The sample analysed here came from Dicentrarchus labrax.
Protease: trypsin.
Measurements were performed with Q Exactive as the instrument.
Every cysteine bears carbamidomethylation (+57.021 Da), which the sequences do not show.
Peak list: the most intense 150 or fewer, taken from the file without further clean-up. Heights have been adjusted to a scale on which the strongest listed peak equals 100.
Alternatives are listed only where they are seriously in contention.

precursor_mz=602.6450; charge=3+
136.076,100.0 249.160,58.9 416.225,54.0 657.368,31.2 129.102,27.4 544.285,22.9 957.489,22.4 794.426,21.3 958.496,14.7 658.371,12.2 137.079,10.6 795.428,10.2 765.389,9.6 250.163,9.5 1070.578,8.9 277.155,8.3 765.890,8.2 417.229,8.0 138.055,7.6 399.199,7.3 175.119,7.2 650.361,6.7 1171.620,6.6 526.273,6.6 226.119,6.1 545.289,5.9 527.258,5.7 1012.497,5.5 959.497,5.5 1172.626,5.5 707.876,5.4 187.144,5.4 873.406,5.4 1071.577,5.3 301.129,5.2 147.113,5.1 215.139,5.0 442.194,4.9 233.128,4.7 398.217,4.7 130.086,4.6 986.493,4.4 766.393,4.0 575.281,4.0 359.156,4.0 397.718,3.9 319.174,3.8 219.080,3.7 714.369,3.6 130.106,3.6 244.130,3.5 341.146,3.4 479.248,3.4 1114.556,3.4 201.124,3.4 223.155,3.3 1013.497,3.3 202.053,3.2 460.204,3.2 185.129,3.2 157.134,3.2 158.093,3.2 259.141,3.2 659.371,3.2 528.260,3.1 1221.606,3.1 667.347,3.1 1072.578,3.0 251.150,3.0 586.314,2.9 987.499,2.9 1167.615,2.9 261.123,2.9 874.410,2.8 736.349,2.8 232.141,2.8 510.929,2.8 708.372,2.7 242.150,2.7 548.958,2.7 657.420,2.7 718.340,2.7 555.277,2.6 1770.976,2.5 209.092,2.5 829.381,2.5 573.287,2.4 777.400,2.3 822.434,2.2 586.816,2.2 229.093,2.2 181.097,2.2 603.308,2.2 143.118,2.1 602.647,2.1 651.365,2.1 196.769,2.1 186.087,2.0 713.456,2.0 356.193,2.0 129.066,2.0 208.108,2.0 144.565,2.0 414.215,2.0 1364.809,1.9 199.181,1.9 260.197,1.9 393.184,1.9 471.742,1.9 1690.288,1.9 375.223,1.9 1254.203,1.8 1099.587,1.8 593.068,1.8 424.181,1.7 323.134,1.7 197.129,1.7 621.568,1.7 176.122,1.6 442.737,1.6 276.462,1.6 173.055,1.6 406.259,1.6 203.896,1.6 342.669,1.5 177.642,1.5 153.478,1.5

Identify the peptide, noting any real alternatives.
YLDDKTIYHLQPSGR (near certain, 99%)

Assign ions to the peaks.
Y immonium at 136.076; a2 at 249.160; y4 at 416.225; y6 at 657.368; y5 at 544.285; y8 at 957.489; y7 at 794.426; y8 iso1 at 958.496; y6 iso1 at 658.371; Y immonium iso1 at 137.079; y7 iso1 at 795.428; y13^2+ at 765.389; a2 iso1 at 250.163; y9 at 1070.578; b2 at 277.155; y13^2+ iso1 at 765.890; y4 iso1 at 417.229; y4-NH3 at 399.199; y1 at 175.119; y11^2+ at 650.361; y10 at 1171.620; y5-H2O at 526.273; internal QP at 226.119; y5 iso1 at 545.289; y5-NH3 at 527.258; b8 at 1012.497; y8 iso2 at 959.497; y10 iso1 at 1172.626; y12^2+ at 707.876; internal TI-CO at 187.144; y9 iso1 at 1071.577; internal YH at 301.129; internal TI at 215.139; y4-H2O at 398.217; y13^2+ iso2 at 766.393; b9^2+ at 575.281; internal DDK at 359.156; y7^2+ at 397.718; y3 at 319.174; internal DK at 244.130; y8^2+ at 479.248; internal HL-CO at 223.155; b8 iso1 at 1013.497; internal DDKT at 460.204; y1-NH3 at 158.093; b2-H2O at 259.141; y6 iso2 at 659.371; y5-NH3 iso1 at 528.260; y9 iso2 at 1072.578; internal HL at 251.150; y10^2+ at 586.314; b6 at 736.349; y2 at 232.141; y12^2+ iso1 at 708.372; internal LQ at 242.150; b6-H2O at 718.340; y7-NH3 at 777.400; y10^2+ iso1 at 586.816; precursor^3+ at 602.647; internal IYH at 414.215; internal TI-H2O at 197.129; y1 iso1 at 176.122

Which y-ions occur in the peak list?
y1, y2, y3, y4, y5, y6, y7, y8, y9, y10, y11, y12 and y13.

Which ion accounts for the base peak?
m/z 136.076 is assigned as Y immonium, that is, the immonium ion of tyrosine.

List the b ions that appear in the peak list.
b2, b6, b8 and b9.

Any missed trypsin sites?
Missed cleavages: 1; C-terminal to K5.